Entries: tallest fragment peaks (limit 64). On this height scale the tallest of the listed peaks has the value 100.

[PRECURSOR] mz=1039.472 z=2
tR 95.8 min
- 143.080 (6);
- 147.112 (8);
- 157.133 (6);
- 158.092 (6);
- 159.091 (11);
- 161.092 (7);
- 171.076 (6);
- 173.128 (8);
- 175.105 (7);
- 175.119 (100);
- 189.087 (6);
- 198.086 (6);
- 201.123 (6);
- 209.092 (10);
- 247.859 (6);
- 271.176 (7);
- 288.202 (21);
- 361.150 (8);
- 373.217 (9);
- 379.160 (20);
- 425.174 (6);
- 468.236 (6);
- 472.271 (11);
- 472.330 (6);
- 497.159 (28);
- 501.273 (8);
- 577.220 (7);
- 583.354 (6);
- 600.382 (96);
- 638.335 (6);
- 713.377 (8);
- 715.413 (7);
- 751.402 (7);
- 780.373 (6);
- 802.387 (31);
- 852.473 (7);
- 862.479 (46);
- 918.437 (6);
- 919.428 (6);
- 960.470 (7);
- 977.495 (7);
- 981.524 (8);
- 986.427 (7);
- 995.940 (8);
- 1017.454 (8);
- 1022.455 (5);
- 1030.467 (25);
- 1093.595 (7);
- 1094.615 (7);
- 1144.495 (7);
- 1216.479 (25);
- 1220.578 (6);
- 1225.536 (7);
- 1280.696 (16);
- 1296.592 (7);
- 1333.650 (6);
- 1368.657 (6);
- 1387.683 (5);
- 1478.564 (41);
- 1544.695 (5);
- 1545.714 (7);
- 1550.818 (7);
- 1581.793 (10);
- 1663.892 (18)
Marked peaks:
175.119 y1 +R
288.202 y2 +L
472.330 y4 +AL
600.382 y5 +Q
715.413 y6 +D
862.479 y7 +F
977.495 y8 +D
1220.578 y11 +GGE
1333.650 y12 +L
1581.793 y14 +TF
995.940 y18++
189.087 b2 +ST
497.159 b5 +NGD[Cation:Na]
1216.479 b12
1478.564 b14 +FD
158.092 y1-NH3
271.176 y2-NH3
583.354 y5-NH3
960.470 y8-NH3
171.076 b2-H2O
161.092 a2
1030.467 parent-H2O++
Possible sequences:
#1 STNGDTFLGGEDFDQALLR and a sodium ion in place of a proton (+21.982 Da), position not fixed by the fragments: 90%
From protein: Stress-70 protein, mitochondrial (HSPA9, P38646) | Position in protein: 266-284 | Observed mass: 2076.929 Da

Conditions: This sample is of Homo sapiens origin. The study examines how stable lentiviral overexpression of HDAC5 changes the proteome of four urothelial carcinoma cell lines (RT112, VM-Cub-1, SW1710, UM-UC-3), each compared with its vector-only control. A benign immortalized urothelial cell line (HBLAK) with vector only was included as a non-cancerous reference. The sample: strain: UM-UC-3; material: cultured cells; genotype: HDAC5 overexpression (lentiviral); health: urothelial carcinoma; medium: DMEM GlutaMAX with 10% fetal calf serum. The protease here was trypsin. Acquired on Q Exactive with HCD.